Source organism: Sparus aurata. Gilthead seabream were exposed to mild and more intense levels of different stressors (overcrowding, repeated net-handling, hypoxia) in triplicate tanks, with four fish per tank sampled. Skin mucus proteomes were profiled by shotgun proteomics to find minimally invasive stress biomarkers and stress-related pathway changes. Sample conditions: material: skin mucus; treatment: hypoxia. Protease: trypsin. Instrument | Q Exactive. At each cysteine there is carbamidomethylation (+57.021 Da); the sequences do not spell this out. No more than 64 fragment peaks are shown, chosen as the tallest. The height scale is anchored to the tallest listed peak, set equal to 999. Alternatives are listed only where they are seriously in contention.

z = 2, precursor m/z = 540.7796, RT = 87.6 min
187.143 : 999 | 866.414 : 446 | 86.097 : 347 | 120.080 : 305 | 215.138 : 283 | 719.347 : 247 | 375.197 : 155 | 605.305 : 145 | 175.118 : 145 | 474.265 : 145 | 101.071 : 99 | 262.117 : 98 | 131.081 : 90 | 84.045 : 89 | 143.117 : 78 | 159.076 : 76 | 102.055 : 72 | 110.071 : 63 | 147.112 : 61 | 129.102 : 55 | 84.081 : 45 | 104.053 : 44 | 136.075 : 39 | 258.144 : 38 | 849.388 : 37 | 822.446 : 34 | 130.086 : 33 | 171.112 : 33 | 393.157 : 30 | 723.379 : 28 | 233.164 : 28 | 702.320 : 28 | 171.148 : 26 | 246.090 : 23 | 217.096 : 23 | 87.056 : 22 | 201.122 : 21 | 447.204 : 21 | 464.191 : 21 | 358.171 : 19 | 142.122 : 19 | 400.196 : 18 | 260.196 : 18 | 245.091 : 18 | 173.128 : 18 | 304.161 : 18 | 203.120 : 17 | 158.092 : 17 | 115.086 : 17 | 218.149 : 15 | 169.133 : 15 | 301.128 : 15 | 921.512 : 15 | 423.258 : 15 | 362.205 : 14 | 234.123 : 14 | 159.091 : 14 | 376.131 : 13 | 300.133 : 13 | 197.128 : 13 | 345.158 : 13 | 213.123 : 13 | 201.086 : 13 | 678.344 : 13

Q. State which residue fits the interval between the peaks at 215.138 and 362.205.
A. Measured gap 147.067 versus residue mass 147.068: a match to phenylalanine (F).

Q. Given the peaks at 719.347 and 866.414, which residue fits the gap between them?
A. The gap is 147.067, which matches phenylalanine (F), residue mass 147.068.

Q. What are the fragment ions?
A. 84.045 -> imm. E-H2O, 86.097 -> imm. L/I, 87.056 -> imm. N, 102.055 -> imm. E, 104.053 -> imm. M, 120.080 -> imm. F, 143.117 -> int VA-CO, 158.092 -> y1-NH3+, 171.112 -> int VA, 175.118 -> y1+, 187.143 -> a2+, 197.128 -> b2-H2O+, 201.086 -> int AE, 215.138 -> b2+, 234.123 -> int FN-CO, 246.090 -> int NM, 262.117 -> int FN, 304.161 -> y2+, 345.158 -> int NMV, 358.171 -> y3-NH3+, 362.205 -> b3+, 375.197 -> y3+, 393.157 -> int FNM, 474.265 -> y4+, 605.305 -> y5+, 702.320 -> y6-NH3+, 719.347 -> y6+, 849.388 -> y7-NH3+, 866.414 -> y7+

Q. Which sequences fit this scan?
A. TLFNMVAER (prob. 99%)

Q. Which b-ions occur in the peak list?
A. b2 and b3.

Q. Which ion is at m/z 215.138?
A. At m/z 215.138: b2+, corresponding to the first 2 residues (TL), charge 1+.

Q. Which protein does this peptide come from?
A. 5'-nucleotidase, cytosolic IB b (LOC115574610, A0A671Y2P5), residues 89 to 97.